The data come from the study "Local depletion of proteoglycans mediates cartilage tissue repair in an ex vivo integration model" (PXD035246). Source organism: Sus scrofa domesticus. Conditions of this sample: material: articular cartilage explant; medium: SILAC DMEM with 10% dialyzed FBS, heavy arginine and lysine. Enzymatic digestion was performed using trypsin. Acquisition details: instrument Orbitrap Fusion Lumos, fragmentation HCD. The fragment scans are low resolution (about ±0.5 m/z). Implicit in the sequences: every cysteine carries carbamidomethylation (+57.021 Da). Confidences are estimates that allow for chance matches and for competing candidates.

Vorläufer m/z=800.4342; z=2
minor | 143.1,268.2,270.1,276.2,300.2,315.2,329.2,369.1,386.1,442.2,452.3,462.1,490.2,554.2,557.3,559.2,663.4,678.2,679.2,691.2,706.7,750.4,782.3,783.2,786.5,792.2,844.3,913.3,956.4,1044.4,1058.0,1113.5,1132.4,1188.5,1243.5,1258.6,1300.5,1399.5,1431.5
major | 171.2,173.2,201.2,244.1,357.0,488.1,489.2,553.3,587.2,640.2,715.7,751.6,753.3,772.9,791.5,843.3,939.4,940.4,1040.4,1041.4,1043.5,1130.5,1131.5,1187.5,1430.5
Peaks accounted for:
y2	276.2
y4	488.1
y5	587.2
y8	843.3
y9	956.4
y10	1043.5
y11	1130.5
y12	1243.5
y13	1300.5
y14	1399.5
b2	201.2
b3	300.2
b4	357.0
b6	557.3
y9-NH3	939.4
y11-NH3	1113.5
b5-H2O	452.3
a2	173.2
a4	329.2
a5	442.2
p-H2O 2+	791.5
y4 isotope	489.2
y8 isotope	844.3
y9-NH3 isotope	940.4
y10 isotope	1044.4
y11 isotope	1131.5
Likeliest peptide: SIVGLSSLGAQVPDEK
Certainty: 0.99
Elemental formula: C69H118N18O25
Error: +1.4 ppm
Explained intensity: 44%
Bond coverage: 10 of 15
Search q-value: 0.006
Observed mass: 1598.854 Da